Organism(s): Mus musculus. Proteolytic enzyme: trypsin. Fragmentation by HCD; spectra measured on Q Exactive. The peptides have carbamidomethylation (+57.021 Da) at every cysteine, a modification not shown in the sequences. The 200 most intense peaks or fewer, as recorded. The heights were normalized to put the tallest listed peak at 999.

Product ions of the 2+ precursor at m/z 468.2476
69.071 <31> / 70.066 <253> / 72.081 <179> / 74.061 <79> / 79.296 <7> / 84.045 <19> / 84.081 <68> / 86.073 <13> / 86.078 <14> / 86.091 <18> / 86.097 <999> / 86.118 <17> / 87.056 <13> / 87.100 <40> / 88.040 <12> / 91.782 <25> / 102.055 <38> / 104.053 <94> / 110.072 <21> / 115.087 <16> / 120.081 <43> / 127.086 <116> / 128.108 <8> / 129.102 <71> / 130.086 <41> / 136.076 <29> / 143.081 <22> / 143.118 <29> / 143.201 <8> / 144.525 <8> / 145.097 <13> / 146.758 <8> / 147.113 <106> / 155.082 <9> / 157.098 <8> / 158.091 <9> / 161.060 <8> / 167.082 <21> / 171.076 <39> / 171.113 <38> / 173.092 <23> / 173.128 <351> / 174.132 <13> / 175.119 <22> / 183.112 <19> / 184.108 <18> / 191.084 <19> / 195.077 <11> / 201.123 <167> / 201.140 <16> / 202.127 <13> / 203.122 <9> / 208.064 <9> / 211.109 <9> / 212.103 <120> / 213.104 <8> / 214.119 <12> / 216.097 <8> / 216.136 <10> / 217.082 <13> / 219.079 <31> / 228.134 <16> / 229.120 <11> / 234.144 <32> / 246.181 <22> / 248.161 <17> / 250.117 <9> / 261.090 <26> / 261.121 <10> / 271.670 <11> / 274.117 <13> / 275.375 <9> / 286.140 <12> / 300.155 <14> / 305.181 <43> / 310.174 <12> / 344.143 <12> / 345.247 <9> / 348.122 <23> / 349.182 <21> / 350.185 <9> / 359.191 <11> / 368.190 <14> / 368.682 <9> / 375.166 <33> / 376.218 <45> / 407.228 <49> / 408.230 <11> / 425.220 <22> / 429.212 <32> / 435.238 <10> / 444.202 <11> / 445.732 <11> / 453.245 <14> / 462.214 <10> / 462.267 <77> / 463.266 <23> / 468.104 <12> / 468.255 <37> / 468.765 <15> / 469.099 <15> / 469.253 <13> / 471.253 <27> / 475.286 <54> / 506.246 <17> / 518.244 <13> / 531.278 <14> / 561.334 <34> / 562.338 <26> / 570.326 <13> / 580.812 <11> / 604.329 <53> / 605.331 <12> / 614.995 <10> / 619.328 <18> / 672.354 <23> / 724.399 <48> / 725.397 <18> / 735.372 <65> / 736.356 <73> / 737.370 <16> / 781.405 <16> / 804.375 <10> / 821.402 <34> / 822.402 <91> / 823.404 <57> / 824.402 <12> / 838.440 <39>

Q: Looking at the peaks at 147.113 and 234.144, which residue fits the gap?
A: The gap is 87.031, which matches serine (S), residue mass 87.032.

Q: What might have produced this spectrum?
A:
* ISMEVAASK | confident, 99%

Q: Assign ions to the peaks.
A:
| m/z | ion |
|---|---|
| 147.11 | y1 |
| 234.14 | y2 |
| 305.18 | y3 |
| 376.22 | y4 |
| 475.29 | y5 |
| 604.33 | y6 |
| 735.37 | y7 |
| 368.19 | y7²⁺ |
| 822.40 | y8 |
| 201.12 | b2 |
| 129.10 | y1-H2O |
| 130.09 | y1-NH3 |
| 216.14 | y2-H2O |
| 359.19 | y4-NH3 |
| 183.11 | b2-H2O |
| 173.13 | a2 |
| 115.09 | int. AA-CO |
| 143.08 | int. AA |
| 143.12 | int. VA-CO |
| 171.11 | int. VA |
| 191.08 | int. SM-CO |
| 211.11 | int. EV-H2O |
| 219.08 | int. SM |
| 229.12 | int. EV |
| 261.09 | int. ME |
| 300.16 | int. EVA |
| 348.12 | int. SME |
| 72.08 | V immonium |
| 84.05 | E-H2O immonium |
| 84.08 | K-NH3 immonium |
| 86.10 | L/I immonium |
| 102.06 | E immonium |
| 104.05 | M immonium |
| 87.10 | L/I immonium M+1 |
| 174.13 | a2 M+1 |
| 202.13 | b2 M+1 |
| 605.33 | y6 M+1 |
| 823.40 | y8 M+1 |
| 824.40 | y8 M+2 |